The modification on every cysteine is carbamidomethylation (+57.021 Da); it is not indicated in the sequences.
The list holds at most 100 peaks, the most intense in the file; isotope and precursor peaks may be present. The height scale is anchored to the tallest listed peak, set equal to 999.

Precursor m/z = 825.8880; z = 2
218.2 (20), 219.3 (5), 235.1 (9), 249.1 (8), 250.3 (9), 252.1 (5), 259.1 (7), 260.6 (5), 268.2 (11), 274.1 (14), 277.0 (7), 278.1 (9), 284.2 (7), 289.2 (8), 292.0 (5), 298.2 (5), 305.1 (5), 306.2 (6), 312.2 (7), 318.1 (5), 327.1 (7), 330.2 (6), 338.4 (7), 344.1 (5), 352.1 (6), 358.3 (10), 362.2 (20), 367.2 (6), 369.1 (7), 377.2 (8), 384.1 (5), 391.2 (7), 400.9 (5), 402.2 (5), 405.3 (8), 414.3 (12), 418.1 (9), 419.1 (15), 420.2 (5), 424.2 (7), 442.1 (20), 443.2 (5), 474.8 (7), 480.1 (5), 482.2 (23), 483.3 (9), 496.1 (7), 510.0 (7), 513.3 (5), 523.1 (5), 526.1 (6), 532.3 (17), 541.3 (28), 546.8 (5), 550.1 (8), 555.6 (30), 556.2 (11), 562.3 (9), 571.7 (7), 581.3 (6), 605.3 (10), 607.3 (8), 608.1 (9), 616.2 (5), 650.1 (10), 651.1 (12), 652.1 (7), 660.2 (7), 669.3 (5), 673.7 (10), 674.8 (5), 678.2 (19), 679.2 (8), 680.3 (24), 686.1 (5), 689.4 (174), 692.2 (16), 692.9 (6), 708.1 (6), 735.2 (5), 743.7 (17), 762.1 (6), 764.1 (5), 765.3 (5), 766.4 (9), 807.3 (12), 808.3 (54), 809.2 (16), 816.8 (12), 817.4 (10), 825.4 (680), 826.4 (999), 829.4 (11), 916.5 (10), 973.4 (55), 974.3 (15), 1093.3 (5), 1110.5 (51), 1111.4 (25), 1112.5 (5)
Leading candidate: TGDPAVHGSHCGLGSAK, probability 99%
Modified residues: only the fixed ones
Molecular formula: C67H107N23O24S
Theoretical neutral mass: 1649.7580 Da
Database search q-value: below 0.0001
Protein match: Polyketide synthase PksN (pksN, O31782)
Position in protein: 4406-4422
Ion assignments:
  218.2 y2
  305.1 y3
  362.2 y4
  532.3 y6
  692.2 y7
  829.4 y8
  916.5 y9
  973.4 y10
  1110.5 y11
  555.6 y11^2
  689.4 y14^2
  274.1 b3
  442.1 b5
  541.3 b6
  678.2 b7
  344.1 y4-H2O
  680.3 y14-H2O^2
  424.2 b5-H2O
  523.1 b6-H2O
  660.2 b7-H2O
  443.2 b5 M+1
  679.2 b7 M+1
  974.3 y10 M+1
  1111.4 y11 M+1

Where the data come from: The sample comes from Bacillus subtilis subsp. subtilis NCIB 3610 = ATCC 6051 = DSM 10. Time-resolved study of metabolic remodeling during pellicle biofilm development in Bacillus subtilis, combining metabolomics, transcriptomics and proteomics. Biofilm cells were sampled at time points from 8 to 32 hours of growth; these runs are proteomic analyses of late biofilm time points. Proteolysis was carried out with trypsin. Ion dissociation was performed by HCD. Fragments were measured at unit resolution, so match them within 0.5 m/z.